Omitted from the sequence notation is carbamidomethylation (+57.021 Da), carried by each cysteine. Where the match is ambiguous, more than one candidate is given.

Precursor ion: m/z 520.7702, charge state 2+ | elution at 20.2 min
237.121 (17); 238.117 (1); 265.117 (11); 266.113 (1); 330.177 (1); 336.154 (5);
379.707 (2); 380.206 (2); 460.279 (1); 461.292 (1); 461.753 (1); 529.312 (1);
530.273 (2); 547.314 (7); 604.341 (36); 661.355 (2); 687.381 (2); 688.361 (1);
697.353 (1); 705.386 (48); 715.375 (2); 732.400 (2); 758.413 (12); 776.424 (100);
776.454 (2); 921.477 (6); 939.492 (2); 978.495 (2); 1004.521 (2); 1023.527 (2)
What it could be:
  TYATGSLTAR, probability 99%
Modifications: none
Formula: C44H73N13O16
Theoretical neutral mass: 1039.5298 Da
Precursor error: -3.8 ppm
From protein: Ferrichrome-iron receptor (CCNA_01856, A0A0H3C999)
Location: 383-392
Protein's organism: Caulobacter vibrioides
Neutral mass: 1039.526 Da
Order not fixed by the main ion series: L7-R10
Identified fragments: 237.12 (a2) | 265.12 (b2) | 330.18 (y3-NH3) | 336.15 (b3) | 379.71 (y8-H2O²⁺) | 380.21 (y8-NH3²⁺) | 460.28 (y4) | 529.31 (y5-H2O) | 547.31 (y5) | 604.34 (y6) | 687.38 (y7-H2O) | 688.36 (y7-NH3) | 705.39 (y7) | 758.41 (y8-H2O) | 776.42 (y8) | 921.48 (y9-H2O) | 939.49 (y9)

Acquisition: Sample organism: Caulobacter vibrioides NA1000. Sample conditions: strain: NA1000; medium: PYE. Protease for the digest: trypsin. The experiment used timsTOF Pro as its mass spectrometer.